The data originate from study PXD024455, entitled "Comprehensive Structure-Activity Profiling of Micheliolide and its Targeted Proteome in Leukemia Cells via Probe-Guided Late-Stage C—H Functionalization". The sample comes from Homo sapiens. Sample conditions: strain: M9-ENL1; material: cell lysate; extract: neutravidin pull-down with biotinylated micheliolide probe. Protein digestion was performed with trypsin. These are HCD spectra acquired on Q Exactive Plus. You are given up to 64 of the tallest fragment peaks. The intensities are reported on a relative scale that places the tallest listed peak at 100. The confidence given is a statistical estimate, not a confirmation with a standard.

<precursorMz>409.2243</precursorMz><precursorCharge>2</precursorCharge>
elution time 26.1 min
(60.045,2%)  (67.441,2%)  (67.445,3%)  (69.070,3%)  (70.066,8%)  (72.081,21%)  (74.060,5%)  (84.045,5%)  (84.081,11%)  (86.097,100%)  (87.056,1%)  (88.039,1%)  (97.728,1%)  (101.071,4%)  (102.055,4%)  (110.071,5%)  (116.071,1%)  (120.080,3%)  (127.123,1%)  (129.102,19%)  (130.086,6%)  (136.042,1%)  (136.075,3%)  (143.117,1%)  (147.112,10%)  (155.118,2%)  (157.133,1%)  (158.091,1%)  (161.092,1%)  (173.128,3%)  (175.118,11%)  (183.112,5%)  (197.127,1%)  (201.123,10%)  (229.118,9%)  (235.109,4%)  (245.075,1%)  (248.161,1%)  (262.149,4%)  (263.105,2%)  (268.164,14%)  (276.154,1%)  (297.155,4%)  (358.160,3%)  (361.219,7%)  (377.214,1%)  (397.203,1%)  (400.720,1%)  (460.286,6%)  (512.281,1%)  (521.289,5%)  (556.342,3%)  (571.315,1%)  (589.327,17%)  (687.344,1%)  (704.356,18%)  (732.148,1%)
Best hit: IDEVVSR
Match probability: 99%
Modified residues: none | Chemical formula: C34H60N10O13 | Bond coverage: 6 of 6 | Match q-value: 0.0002 | Species: Homo sapiens | Precursor neutral mass: 816.434 Da | Residues whose order the peaks leave open: none
Fragment matches: {"175.118": "y(1)", "262.149": "y(2)", "361.219": "y(3)", "460.286": "y(4)", "589.327": "y(5)", "704.356": "y(6)", "229.118": "b(2)", "358.160": "b(3)", "158.091": "y(1)-17", "571.315": "y(5)-18", "201.123": "a(2)", "245.075": "int(DE)", "60.045": "imm S", "72.081": "imm V", "84.045": "imm E-18", "86.097": "imm L/I", "88.039": "imm D", "102.055": "imm E"}